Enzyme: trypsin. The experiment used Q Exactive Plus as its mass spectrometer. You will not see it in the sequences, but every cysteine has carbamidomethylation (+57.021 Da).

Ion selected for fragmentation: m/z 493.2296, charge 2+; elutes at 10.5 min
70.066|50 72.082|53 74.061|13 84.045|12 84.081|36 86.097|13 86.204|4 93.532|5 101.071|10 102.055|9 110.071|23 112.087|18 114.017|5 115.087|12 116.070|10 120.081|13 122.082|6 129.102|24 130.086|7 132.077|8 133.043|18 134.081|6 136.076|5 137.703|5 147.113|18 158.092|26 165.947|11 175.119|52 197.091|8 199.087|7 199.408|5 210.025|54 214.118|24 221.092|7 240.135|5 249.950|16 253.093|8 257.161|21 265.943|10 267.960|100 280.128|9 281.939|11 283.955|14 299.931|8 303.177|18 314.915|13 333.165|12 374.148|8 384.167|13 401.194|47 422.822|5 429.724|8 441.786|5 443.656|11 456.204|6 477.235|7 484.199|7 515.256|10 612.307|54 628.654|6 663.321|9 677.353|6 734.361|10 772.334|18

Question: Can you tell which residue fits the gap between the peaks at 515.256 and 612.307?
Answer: Observed 97.051, residue mass 97.053, matched to proline (P).

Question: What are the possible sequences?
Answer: VNCPPDQR
Posterior probability: 0.98

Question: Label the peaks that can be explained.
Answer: 175.119 [y1+], 303.177 [y2+], 515.256 [y4+], 612.307 [y5+], 772.334 [y6+], 214.118 [b2+], 374.148 [b3+], 158.092 [y1-NH3+], 197.091 [b2-NH3+], 70.066 [P immonium], 72.082 [V immonium], 84.045 [Q-NH3 immonium], 101.071 [Q immonium], 112.087 [R-NH3 immonium], 133.043 [C(cam) immonium]

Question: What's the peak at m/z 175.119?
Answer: You are looking at y1+ at m/z 175.119, which corresponds to the last residue (R), charge 1+.

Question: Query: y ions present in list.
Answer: y1, y2, y4, y5 and y6.

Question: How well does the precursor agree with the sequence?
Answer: The calculated m/z equals 493.2296; accordingly, the error equals -0.1 ppm.

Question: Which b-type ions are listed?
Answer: b2 and b3.